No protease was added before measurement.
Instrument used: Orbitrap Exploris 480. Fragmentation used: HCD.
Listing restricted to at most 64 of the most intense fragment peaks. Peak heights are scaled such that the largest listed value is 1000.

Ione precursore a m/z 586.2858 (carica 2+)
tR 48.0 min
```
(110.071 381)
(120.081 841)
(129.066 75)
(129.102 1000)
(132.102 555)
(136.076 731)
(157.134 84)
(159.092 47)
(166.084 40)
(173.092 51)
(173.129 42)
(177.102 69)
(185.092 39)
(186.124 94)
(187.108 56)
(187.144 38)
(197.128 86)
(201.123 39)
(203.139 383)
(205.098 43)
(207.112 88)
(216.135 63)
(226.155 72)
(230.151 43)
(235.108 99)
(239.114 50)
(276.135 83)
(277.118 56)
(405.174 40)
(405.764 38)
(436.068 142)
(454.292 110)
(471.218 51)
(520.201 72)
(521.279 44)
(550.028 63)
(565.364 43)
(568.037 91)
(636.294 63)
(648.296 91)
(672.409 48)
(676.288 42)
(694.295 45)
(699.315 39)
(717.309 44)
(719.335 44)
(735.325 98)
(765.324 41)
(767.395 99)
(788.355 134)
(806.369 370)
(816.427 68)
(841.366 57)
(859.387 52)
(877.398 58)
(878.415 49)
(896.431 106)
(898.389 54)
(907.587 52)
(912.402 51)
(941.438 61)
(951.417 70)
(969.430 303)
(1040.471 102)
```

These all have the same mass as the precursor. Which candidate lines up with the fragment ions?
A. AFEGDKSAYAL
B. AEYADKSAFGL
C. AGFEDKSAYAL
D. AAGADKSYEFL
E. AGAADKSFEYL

(C)
Matched b and y ions: 10 for A, 2 for B, 13 for C, 2 for D and 4 for E.

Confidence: almost certain
Ions assigned:
* 120.08 = imm. F
* 129.07 = b2
* 132.10 = y1
* 136.08 = imm. Y
* 177.10 = GF-CO internal
* 203.14 = y2
* 205.10 = GF internal
* 207.11 = AY-CO internal
* 216.14 = KS internal
* 235.11 = AY internal
* 276.14 = b3
* 277.12 = FE internal
* 405.17 = b4
* 520.20 = b5
* 648.30 = b6
* 717.31 = b7-H2O
* 735.33 = b7
* 767.40 = y7
* 788.36 = b8-H2O
* 806.37 = b8
* 878.42 = y8-H2O
* 896.43 = y8
* 941.44 = a9
* 951.42 = b9-H2O
* 969.43 = b9
* 1040.47 = b10